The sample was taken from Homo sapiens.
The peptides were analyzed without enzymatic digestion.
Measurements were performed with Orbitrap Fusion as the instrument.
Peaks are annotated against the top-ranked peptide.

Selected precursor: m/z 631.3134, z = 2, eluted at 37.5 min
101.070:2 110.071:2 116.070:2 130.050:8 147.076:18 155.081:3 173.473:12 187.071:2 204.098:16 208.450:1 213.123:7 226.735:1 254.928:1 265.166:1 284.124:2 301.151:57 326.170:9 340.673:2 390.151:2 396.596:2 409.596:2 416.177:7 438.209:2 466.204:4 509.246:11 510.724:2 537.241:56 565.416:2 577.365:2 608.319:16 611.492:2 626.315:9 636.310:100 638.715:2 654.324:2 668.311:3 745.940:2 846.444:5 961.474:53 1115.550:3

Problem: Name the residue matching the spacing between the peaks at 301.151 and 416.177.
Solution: A difference of 115.026 is observed; it matches aspartate (D), residue mass 115.027.

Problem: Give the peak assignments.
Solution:
mz,ion
101.07,Imm-Q
110.07,Imm-H
130.05,y1-NH3
147.08,y1
155.08,internal-PG
187.07,y2-NH3
204.10,y2
284.12,y3-NH3
301.15,y3
326.17,internal-PLD
416.18,y4
438.21,a5
466.20,b5
509.25,a6
537.24,b6
608.32,a7
626.32,y6
636.31,b7
846.44,b9
961.47,b10
1115.55,b12

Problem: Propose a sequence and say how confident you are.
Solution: VGGDHAVPLDPGQ - 99%

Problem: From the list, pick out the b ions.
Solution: b5, b6, b7, b9, b10 and b12.

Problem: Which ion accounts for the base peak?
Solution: m/z 636.310 represents b7, namely the first 7 residues (VGGDHAV), charge 1+.

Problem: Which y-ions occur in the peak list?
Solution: y1, y2, y3, y4 and y6.

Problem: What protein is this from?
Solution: Sorting nexin-11 (SNX11, Q9Y5W9), residues 251 to 263.